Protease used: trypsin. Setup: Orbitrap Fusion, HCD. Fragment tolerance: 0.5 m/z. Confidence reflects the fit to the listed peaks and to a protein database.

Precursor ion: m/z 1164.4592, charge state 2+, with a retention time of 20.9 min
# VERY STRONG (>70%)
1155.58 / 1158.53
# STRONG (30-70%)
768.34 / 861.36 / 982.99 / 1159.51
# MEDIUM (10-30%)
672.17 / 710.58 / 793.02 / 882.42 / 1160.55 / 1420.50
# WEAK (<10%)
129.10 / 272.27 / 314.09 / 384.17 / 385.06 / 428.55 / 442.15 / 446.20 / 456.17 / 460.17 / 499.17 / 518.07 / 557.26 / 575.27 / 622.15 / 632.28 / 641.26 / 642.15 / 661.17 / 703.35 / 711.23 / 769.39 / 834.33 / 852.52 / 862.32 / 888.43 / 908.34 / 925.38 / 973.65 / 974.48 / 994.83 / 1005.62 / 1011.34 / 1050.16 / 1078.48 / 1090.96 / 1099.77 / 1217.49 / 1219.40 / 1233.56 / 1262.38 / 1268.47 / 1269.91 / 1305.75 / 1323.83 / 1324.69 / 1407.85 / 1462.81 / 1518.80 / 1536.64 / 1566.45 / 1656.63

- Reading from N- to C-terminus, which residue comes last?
  Glutamate, E.

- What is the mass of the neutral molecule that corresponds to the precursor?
  In daltons, 2326.904, from (m/z − 1.00728) × 2.

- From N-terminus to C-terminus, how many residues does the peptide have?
  It has 21 residues.

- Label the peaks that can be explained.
  442.15 is b(3)+, 518.07 is y(5)-H2O+, 557.26 is b(4)+, 672.17 is b(5)+, 710.58 is b(12)++ or y(14)-H2O++, 768.34 is b(13)++, 793.02 is y(8)+, 852.52 is b(15)-H2O++, 861.36 is b(15)++, 908.34 is y(9)+, 982.99 is b(18)++, 1090.96 is b(20)++ or y(20)-H2O++, 1099.77 is y(20)++, 1155.58 is prec-H2O++, 1217.49 is b(10)-NH3+, 1420.50 is b(12)+, 1656.63 is y(16)+

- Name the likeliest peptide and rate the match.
  ERRDDFANETADDADAGDSEE
Match confidence: confident